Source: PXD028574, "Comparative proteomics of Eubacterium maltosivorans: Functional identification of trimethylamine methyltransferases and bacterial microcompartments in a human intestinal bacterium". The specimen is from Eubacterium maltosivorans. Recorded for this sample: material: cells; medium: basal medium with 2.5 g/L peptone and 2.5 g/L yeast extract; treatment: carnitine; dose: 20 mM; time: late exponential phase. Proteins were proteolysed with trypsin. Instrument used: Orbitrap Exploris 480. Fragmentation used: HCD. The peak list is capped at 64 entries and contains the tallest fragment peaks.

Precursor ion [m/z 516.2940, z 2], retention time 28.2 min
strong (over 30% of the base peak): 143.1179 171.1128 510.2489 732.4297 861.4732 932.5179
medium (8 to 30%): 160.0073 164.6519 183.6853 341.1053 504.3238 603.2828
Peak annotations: 143.1179: a2, 171.1128: b2, 504.3238: y4, 510.2489: b5-H2O, 732.4297: y6, 861.4732: y7, 932.5179: y8
Likeliest peptide: VAELDIMLK, high, 99%
Calculated mass: 1030.5733 Da; Matched intensity: 79%; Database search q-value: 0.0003; Source protein: Aldehyde ferredoxin oxidoreductase (CPZ25_002030, A0A4P9C438); Location: 566-574; Organism: Eubacterium maltosivorans; Observed mass: 1030.573 Da; Order taken from the database: L4-D5, I6-K9